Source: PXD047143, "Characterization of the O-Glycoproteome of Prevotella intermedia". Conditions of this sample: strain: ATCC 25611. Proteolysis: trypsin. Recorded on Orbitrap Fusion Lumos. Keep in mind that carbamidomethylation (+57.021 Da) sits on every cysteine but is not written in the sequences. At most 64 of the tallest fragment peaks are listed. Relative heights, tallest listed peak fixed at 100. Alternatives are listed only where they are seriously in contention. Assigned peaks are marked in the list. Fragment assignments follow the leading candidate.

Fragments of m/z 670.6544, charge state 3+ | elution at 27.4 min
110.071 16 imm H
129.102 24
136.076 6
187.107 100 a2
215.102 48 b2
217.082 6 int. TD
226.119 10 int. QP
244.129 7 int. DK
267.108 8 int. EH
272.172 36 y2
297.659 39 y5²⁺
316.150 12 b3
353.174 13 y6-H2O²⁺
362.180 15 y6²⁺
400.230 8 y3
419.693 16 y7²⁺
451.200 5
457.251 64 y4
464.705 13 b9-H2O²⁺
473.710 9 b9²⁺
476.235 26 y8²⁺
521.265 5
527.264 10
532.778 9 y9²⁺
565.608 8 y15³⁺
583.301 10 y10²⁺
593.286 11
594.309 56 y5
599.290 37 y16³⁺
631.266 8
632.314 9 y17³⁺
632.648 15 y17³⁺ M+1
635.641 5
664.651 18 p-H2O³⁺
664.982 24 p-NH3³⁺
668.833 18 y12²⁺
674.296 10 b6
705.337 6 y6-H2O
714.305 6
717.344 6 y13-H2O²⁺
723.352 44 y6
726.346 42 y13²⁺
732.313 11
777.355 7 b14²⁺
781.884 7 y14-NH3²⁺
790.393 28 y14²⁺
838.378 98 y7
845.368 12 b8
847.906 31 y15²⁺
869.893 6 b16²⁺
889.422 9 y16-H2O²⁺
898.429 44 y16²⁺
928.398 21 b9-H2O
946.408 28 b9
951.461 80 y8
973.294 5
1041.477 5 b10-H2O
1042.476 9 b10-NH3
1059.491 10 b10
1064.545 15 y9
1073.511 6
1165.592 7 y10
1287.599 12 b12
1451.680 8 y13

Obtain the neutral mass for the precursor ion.
2008.941 Da [(m/z − 1.00728) × 3].

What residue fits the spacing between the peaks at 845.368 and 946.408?
Between the peaks lies a gap of 101.040, matching threonine (T), for which the residue mass is 101.048.

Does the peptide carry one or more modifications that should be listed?
No modification to report.

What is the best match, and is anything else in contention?
DVTDKDGNTLLDEHGQPR
Estimated confidence: 0.99
Could also be: -